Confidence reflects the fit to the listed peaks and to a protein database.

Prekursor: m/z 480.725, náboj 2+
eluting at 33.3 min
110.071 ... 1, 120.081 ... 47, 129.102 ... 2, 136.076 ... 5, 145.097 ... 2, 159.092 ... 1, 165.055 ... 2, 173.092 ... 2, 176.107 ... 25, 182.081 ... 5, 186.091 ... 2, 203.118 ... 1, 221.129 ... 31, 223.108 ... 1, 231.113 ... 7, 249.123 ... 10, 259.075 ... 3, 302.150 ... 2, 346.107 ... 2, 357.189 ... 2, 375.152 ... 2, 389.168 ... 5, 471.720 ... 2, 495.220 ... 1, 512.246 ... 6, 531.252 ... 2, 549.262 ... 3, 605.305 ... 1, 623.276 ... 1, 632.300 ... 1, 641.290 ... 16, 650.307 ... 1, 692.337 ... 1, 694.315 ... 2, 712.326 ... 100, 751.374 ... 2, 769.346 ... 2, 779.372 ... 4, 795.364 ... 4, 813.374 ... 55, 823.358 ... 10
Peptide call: FTAERSSY
Confidence in the match: 99%
PTMs: none | Monoisotopic mass: 959.4349 Da | Explained intensity: 83% | Backbone bonds with an ion: 7 of 7 | Protein: Staphylococcal nuclease domain-containing protein 1 (SND1, Q7KZF4) | Position in protein: 632-639 | Residues the ladder does not order: none
Matched peaks: 712.326 -> y6+, 813.374 -> y7+, 120.081 -> immonium F, 221.129 -> a2+, 641.290 -> y5+, 249.123 -> b2+, 231.113 -> b2-H2O+, 512.246 -> y4+, 182.081 -> y1+, 136.076 -> immonium Y, 795.364 -> y7-H2O+, 779.372 -> b7+, 694.315 -> y6-H2O+, 471.720 -> prec-H2O++, 751.374 -> a7+, 173.092 -> int TA, 302.150 -> b3-H2O+, 145.097 -> int TA-CO, 357.189 -> int AER, 495.220 -> y4-NH3+, 605.305 -> b5+, 623.276 -> y5-H2O+, 692.337 -> b6+

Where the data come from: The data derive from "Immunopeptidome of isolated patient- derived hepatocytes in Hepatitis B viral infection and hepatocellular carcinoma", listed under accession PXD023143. The sample analysed here came from Homo sapiens. Recorded for this sample: extract: HLA-I bound peptides (immunoprecipitation). These are peptides measured without any protease digest. Mass spectrometer: Orbitrap Fusion Lumos. Fragmentation method: HCD.